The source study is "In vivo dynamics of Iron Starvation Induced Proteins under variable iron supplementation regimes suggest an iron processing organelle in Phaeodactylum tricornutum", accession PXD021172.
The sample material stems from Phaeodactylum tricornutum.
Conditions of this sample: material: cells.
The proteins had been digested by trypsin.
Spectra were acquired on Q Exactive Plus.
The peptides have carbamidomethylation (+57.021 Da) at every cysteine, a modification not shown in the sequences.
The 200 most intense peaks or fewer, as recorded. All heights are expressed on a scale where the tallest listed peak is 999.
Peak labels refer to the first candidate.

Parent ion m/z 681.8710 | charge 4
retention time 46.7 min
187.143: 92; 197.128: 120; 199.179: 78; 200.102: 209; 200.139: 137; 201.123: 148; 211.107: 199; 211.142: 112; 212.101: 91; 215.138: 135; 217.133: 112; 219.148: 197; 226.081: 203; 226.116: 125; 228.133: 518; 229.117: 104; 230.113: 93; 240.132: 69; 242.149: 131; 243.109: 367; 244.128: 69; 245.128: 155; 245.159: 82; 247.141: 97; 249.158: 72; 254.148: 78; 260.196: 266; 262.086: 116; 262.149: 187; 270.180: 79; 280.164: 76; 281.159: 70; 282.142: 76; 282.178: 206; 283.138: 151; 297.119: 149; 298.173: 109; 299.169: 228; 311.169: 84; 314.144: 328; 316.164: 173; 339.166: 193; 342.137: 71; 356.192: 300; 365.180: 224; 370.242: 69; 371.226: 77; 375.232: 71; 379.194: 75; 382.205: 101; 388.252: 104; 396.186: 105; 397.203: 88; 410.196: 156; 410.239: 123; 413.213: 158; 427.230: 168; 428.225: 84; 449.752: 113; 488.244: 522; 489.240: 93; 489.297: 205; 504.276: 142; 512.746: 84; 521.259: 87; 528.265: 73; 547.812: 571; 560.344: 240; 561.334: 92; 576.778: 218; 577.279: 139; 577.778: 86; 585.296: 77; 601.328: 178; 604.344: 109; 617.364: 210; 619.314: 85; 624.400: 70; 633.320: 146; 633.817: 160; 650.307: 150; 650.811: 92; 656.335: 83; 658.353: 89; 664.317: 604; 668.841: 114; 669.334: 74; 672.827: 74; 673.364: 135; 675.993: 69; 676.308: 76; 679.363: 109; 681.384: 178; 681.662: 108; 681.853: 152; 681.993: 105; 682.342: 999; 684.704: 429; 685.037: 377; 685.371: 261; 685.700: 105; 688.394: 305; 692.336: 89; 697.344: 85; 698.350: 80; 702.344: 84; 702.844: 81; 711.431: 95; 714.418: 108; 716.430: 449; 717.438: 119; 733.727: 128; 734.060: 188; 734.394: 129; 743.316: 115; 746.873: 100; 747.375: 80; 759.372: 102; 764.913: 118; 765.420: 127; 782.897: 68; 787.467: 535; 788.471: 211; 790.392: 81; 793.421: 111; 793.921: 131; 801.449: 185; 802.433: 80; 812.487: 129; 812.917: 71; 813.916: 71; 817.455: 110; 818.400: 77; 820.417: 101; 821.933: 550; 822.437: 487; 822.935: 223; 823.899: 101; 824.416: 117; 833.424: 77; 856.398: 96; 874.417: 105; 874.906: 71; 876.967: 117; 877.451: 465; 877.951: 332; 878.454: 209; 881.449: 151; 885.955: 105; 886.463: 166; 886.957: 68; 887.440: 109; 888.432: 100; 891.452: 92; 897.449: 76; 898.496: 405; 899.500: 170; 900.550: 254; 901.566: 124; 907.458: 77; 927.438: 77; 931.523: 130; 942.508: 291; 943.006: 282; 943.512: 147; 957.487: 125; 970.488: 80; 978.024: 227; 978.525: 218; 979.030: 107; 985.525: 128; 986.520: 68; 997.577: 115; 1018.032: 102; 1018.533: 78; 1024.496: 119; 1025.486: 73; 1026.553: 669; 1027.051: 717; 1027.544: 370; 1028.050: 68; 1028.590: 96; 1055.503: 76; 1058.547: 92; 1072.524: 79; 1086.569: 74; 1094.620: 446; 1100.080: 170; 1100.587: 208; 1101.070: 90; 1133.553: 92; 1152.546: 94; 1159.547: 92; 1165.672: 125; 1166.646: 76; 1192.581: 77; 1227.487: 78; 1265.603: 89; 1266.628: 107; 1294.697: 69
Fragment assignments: {"1027.051": "y20++ isotope", "1026.553": "y20++", "821.933": "y16++", "787.467": "y8", "228.133": "b2", "822.437": "y16++ isotope", "877.451": "y17-NH3++", "716.430": "y7", "684.704": "y20+++", "685.037": "y20+++ isotope", "1027.544": "y20++ 2nd isotope", "243.109": "internal-QGG", "877.951": "y17-NH3++ isotope", "314.144": "internal-NQA", "356.192": "b3", "942.508": "y18++", "943.006": "y18++ isotope", "260.196": "y2", "685.371": "y20+++ 2nd isotope", "900.550": "y9", "560.344": "y5", "299.169": "internal-QAV", "978.024": "y19++", "822.935": "y16++ 2nd isotope", "978.525": "y19++ isotope", "788.471": "y8 isotope", "878.454": "y17-NH3++ 2nd isotope", "1100.587": "y21++ isotope", "282.178": "internal-PAL", "489.297": "y4", "211.107": "b2-NH3", "339.166": "b3-NH3", "734.060": "y21+++ isotope", "316.164": "internal-FPA", "1100.080": "y21++", "427.230": "b4", "886.463": "y17++ isotope", "413.213": "internal-NQAV", "410.196": "b4-NH3", "943.512": "y18++ 2nd isotope", "200.139": "a2", "673.364": "b6", "242.149": "internal-IAG", "793.921": "y15++ isotope", "734.394": "y21+++ 2nd isotope", "733.727": "y21+++", "765.420": "y14++ isotope", "1165.672": "y11", "410.239": "internal-PALQ", "717.438": "y7 isotope", "764.913": "y14++", "824.416": "b8-NH3", "876.967": "y17-H2O++", "793.421": "y15++", "979.030": "y19++ 2nd isotope", "885.955": "y17++", "685.700": "y20+++ 3rd isotope", "388.252": "y3", "1018.032": "y20-NH3++", "1028.590": "y10", "212.101": "internal-GGP", "656.335": "b6-NH3", "245.159": "y4++", "1018.533": "y20-NH3++ isotope", "371.226": "y3-NH3", "812.917": "y16-H2O++", "1294.697": "y12", "370.242": "y3-H2O", "886.957": "y17++ 2nd isotope", "1028.050": "y20++ 3rd isotope"}
Candidates, best first:
- INQAVFPALQGGPHEHQIAGVATQLK [very strong, 99%]
Modifications: none
Formula: C122H194N36O35
Theoretical neutral mass: 2723.4507 Da
Matched intensity: 47%
Backbone bonds with an ion: 21 of 25
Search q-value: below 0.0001
Neutral mass: 2723.455 Da